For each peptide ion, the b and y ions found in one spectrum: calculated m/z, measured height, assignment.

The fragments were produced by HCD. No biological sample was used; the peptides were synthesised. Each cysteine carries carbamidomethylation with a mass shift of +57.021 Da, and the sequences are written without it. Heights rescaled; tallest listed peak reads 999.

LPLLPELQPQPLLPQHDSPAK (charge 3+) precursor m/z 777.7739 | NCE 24
147.113 20 y1
211.144 173 b2
315.203 31 y3
324.228 408 b3
402.235 51 y4
437.312 357 b4
440.220 184 y8(2+)
496.762 41 y9(2+)
517.262 10 y5
601.830 255 y11(2+)
654.321 20 y6
663.408 61 b6
714.386 235 y13(2+)
776.492 61 b7
834.957 20 y15(2+)
879.432 500 y8
899.478 20 y16(2+)
904.550 408 b8
948.005 999 y17(2+)
965.543 20 b17(2+)
992.516 92 y9
1004.547 122 y18(2+)
1061.089 61 y19(2+)
1093.104 20 b20(2+)
1105.600 20 y10
1109.615 20 y20(2+)
1129.662 184 b10
1202.653 347 y11
1339.798 31 b12
1427.764 82 y13
1452.882 31 b13

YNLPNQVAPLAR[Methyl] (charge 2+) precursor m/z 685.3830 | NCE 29
189.135 60 y1
278.114 819 b2
391.198 110 b3
441.761 20 y8(2+)
470.309 240 y4
490.288 619 y9(2+)
541.346 420 y5
546.830 320 y10(2+)
602.293 30 b5
640.414 250 y6
768.473 140 y7
829.420 30 b7
882.516 150 y8
979.568 999 y9
1092.652 40 y10

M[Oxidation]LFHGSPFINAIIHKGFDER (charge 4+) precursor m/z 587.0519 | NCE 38
175.119 300 y1
261.127 50 b2
304.162 999 y2
345.157 80 b6(2+)
376.190 40 y6(2+)
393.684 80 b7(2+)
408.195 50 b3
419.188 20 y3
444.720 240 y7(2+)
501.262 100 y8(2+)
545.254 70 b4
557.804 60 y9(2+)
566.257 20 y4
593.322 90 y10(2+)
602.276 30 b5
623.278 460 y5
650.344 210 y11(2+)
689.308 380 b6
706.886 80 y12(2+)
751.373 440 y6
888.432 480 y7
933.429 300 b8
1001.516 270 y8
1114.600 60 y9
1185.637 20 y10

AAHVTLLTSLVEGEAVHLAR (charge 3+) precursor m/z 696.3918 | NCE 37
175.119 150 y1
246.156 100 y2
248.653 140 y4(2+)
280.140 719 b3
333.706 60 y6(2+)
353.716 60 b7(2+)
359.240 170 y3
379.209 240 b4
426.738 60 y8(2+)
447.756 20 b9(2+)
480.257 200 b5
491.259 50 y9(2+)
496.299 390 y4
504.298 40 b10(2+)
540.793 50 y10(2+)
593.341 350 b6
595.367 230 y5
666.405 350 y6
706.425 430 b7
795.447 170 y7
796.438 60 b16(2+)
807.472 130 b8
852.469 879 y8
894.504 80 b9
981.511 999 y9
1007.588 30 b10
1080.580 430 y10
1106.657 40 b11
1193.664 80 y11
1280.696 110 y12
1381.743 70 y13

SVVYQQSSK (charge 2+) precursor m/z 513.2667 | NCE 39
147.113 470 y1
187.108 999 b2
234.145 230 y2
286.176 150 b3
321.177 320 y3
449.235 260 y4
577.298 260 b5
740.357 569 y6
839.426 280 y7

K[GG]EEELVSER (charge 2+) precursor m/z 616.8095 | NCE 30
175.119 200 y1
304.162 40 y2
372.188 180 b2
391.194 410 y3
490.262 300 y4
501.230 130 b3
603.346 280 y5
630.273 60 b4
732.389 300 y6
743.357 90 b5
842.425 100 b6
861.431 999 y7
990.474 410 y8

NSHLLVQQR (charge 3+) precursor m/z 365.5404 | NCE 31
175.119 629 y1
265.656 30 y4(2+)
303.178 440 y2
339.141 460 b3
431.236 999 y3
452.225 420 b4
530.305 310 y4
565.309 210 b5
643.389 200 y5
756.473 210 y6

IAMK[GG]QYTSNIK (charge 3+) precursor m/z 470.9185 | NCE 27
147.113 230 y1
185.128 420 b2
260.197 80 y2
279.657 70 b4(2+)
281.663 30 y5(2+)
316.169 40 b3
343.686 40 b5(2+)
363.195 50 y6(2+)
374.240 70 y3
427.224 20 y7(2+)
461.272 480 y4
548.293 390 y8(2+)
558.307 70 b4
562.320 999 y5
613.814 539 y9(2+)
649.332 420 y10(2+)
686.365 140 b5
725.383 689 y6
849.429 10 b6
853.441 300 y7
1095.579 50 y8

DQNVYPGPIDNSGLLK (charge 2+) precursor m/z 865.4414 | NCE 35
147.113 40 y1
244.093 949 b2
260.197 60 y2
358.136 989 b3
430.302 50 y4
457.204 410 b4
478.774 40 y9(2+)
507.285 10 y10(2+)
517.334 70 y5
555.811 90 y11(2+)
620.267 30 b5
631.377 220 y6
637.343 40 y12(2+)
746.404 160 y7
859.488 20 y8
956.541 150 y9
1013.563 190 y10
1110.615 999 y11
1273.679 190 y12

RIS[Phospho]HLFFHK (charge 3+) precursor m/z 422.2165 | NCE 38
147.113 480 y1
270.192 979 b2
284.172 999 y2
287.629 130 b4(2+)
344.171 60 b5(2+)
431.240 490 y3
574.250 90 b4
578.309 470 y4
687.334 70 b5
691.393 220 y5